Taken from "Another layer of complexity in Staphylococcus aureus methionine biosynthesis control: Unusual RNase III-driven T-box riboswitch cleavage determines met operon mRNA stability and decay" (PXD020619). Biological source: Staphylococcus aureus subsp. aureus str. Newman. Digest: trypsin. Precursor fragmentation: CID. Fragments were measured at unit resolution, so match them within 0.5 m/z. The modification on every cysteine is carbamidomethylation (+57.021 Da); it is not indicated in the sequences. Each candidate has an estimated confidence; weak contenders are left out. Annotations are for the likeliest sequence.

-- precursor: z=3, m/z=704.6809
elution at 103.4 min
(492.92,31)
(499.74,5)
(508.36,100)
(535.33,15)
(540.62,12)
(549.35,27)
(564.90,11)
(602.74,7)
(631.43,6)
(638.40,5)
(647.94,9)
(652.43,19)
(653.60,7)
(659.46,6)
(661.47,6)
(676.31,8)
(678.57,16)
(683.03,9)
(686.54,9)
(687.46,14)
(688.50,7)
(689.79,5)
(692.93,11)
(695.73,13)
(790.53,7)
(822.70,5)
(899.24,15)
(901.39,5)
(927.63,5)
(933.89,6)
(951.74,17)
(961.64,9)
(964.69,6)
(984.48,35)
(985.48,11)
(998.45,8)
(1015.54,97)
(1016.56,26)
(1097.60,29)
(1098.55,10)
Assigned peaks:
mz,ion
676.31,y5
790.53,y6
1015.54,y8
508.36,y8++
564.90,y9++
652.43,b6
984.48,b9
492.92,b9++
1097.60,b10
549.35,b10++
899.24,b16++
964.69,b17++
901.39,y7-NH3
998.45,y8-NH3
653.60,b6 13C
985.48,b9 13C
1016.56,y8 13C
1098.55,b10 13C
Candidates:
1) HTNEGIFQGLPQNFNVMR(+10.01) 0.90
PTMs: a heavy SILAC label on R18 | Monoisotopic mass: 2111.0246 Da | Precursor error: -1.8 ppm | Explained intensity: 69% | From protein: Para-aminobenzoate synthase component II (pabA, A0A0H3K6Q7) | Species: Staphylococcus aureus